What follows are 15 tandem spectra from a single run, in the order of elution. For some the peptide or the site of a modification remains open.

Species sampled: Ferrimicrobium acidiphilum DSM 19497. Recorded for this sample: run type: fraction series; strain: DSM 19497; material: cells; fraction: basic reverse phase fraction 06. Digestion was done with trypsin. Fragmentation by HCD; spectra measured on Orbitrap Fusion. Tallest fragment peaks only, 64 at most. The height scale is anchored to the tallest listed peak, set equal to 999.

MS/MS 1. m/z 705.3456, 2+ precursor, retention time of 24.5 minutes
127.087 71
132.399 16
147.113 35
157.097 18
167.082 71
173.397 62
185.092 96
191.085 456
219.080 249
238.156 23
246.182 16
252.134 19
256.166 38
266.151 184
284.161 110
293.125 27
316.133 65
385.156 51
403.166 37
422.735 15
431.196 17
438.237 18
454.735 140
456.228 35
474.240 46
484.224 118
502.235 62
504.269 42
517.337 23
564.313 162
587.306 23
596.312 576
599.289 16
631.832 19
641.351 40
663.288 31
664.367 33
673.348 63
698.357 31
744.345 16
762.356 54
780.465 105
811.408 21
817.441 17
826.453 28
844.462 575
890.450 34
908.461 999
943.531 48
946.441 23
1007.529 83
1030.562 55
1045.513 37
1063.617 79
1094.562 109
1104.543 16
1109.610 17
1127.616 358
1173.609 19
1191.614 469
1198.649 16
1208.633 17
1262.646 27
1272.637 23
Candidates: unknown

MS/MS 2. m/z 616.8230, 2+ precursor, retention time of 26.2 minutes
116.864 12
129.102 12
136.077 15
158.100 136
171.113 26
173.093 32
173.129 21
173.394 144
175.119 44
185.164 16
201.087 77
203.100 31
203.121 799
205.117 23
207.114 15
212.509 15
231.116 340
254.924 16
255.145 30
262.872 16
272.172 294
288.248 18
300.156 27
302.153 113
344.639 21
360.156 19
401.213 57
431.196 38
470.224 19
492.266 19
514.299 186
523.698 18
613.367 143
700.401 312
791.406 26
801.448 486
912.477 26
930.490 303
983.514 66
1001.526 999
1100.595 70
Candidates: none found
Seems to contain ions of: MVAETSVIEPR (2+), giving y1+ 175.119, b2+ 231.116, y2+ 272.172, b3+ 302.153, y3+ 401.213, b4+ 431.196, y4+ 514.299, y5+ 613.367, y6+ 700.401, y7+ 801.448, y8+ 930.490, y9+ 1001.526, y10+ 1100.595

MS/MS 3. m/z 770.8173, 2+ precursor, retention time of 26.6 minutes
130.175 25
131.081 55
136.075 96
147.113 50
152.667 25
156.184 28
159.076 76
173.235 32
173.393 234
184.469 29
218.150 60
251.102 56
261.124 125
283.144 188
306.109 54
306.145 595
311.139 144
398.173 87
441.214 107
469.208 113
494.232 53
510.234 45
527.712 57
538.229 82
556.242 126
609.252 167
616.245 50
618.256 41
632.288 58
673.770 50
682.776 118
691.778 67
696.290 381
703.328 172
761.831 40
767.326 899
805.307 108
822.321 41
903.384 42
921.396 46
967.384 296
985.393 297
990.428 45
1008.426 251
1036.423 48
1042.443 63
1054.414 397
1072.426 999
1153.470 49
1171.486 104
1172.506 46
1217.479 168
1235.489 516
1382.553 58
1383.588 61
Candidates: no confident match

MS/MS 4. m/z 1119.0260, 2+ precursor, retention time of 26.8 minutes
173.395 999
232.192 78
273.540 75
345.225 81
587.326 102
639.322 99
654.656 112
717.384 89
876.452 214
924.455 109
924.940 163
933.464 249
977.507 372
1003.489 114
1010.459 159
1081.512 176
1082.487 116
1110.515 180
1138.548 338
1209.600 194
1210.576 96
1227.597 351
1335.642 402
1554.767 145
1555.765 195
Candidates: unknown

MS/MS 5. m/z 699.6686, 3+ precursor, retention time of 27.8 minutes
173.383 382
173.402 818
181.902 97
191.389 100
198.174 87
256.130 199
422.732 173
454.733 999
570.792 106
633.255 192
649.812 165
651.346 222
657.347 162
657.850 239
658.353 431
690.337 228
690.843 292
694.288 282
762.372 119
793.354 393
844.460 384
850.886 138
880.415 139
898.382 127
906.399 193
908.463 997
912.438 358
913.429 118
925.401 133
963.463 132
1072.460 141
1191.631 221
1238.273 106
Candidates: none found

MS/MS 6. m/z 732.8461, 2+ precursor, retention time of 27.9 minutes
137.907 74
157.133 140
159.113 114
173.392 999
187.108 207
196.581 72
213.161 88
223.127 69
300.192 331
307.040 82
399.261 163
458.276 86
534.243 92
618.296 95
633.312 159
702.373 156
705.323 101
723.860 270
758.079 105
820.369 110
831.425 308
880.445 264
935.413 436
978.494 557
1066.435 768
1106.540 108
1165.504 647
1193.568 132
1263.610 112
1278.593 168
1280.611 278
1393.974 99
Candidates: unknown

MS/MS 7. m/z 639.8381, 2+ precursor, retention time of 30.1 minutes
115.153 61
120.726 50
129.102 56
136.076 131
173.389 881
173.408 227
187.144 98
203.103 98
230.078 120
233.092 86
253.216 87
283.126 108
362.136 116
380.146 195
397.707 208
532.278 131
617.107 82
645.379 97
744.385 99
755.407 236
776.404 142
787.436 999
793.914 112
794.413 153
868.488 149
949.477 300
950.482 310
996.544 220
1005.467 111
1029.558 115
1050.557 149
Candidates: unidentified

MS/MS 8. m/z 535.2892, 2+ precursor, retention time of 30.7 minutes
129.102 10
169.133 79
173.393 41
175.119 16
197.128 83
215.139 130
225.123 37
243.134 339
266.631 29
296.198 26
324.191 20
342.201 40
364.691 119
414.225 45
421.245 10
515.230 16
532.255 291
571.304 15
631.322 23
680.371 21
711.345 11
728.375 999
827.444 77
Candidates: none found

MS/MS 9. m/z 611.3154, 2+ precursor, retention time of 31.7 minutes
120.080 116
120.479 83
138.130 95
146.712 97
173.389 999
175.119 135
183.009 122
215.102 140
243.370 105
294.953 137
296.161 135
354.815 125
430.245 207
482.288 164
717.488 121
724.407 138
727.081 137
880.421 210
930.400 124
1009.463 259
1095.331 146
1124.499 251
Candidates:
  [Gln->pyro-Glu]-QLASDLEIGHR | 0.80
Annotation: {"y1+": 175.119, "b3+": 296.161, "y4+": 482.288, "y6+": 724.407}

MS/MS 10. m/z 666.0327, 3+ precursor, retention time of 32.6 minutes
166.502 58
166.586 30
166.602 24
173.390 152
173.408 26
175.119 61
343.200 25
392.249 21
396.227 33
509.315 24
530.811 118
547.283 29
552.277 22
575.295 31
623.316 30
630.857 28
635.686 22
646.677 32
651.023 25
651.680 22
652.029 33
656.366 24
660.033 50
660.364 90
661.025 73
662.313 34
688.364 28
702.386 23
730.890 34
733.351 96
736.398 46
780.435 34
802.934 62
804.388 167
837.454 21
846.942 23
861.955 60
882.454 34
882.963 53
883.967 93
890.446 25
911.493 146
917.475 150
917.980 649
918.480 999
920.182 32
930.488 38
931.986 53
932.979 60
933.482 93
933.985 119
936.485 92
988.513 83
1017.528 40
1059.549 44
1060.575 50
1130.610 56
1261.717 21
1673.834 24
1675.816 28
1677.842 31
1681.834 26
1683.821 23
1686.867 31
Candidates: no peptide assigned
Seems to contain ions of: ASIAALAADAEATR (2+), giving y1+ 175.119, b4+ 343.200, y5+ 547.283, y6+ 662.313, y7+ 733.351, y8+ 804.388, y9+ 917.475, y11+ 1059.549

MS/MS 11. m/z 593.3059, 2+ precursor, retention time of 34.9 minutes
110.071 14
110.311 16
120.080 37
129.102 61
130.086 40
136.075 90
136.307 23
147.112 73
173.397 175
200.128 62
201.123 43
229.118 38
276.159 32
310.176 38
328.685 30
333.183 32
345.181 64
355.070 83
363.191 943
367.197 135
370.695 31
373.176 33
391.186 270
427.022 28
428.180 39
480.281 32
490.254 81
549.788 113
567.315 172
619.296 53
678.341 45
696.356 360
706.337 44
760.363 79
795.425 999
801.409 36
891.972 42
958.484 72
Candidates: not identified

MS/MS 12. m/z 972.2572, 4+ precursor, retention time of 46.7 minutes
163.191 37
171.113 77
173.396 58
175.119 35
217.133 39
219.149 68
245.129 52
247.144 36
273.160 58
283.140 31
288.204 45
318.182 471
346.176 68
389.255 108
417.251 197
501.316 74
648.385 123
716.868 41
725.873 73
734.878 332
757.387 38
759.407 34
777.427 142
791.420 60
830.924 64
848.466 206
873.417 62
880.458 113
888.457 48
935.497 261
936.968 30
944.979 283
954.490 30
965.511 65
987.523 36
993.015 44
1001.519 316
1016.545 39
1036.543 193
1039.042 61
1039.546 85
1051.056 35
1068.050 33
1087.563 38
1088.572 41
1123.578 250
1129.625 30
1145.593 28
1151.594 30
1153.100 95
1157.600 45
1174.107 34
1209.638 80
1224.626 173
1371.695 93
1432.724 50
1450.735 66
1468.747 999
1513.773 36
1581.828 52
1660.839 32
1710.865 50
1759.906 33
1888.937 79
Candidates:
  AVFVPNASYSGPVKPSLSQFVELPFTSTSAEFNVLR | 0.99
Bond coverage: 19 of 35
Annotation: {"b2+": 171.113, "y1+": 175.119, "PF-CO internal": 217.133, "VF-CO internal": 219.149, "PF internal": 245.129, "VF internal": 247.144, "PNA internal": 283.140, "y2+": 288.204, "b3+": 318.182, "PFT internal": 346.176, "a4+": 389.255, "b4+": 417.251, "y4+": 501.316, "y5+": 648.385, "y13-H2O++": 725.873, "y13++": 734.878, "y6+": 777.427, "y14++": 791.420, "y7+": 848.466, "y8+": 935.497, "b19++": 965.511, "y9+": 1036.543, "b20++": 1039.042, "b20++ isotope": 1039.546, "b21++": 1088.572, "y10+": 1123.578, "b22++": 1153.100, "b23++": 1209.638, "y11+": 1224.626, "y12+": 1371.695, "y13-H2O+": 1450.735, "y13+": 1468.747, "y14+": 1581.828, "y15+": 1710.865}

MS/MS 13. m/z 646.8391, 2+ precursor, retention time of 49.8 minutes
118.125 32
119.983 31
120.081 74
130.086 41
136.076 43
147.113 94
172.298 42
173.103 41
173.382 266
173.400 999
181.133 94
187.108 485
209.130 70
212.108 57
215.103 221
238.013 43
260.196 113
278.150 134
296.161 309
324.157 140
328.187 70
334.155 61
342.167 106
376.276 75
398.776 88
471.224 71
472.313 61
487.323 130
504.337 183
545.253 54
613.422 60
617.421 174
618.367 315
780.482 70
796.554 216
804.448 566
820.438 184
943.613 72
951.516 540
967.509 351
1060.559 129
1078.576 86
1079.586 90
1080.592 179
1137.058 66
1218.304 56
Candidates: no peptide assigned

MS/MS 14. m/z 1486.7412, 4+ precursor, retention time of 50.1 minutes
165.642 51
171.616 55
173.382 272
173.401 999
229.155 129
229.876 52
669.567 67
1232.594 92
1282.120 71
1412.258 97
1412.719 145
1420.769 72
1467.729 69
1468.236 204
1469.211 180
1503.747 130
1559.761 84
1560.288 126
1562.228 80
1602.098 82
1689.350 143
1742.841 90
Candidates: no peptide assigned

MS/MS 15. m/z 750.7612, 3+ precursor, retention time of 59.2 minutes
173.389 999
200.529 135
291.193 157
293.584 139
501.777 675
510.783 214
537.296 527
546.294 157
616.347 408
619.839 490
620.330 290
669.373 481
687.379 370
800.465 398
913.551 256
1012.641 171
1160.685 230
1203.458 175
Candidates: unassigned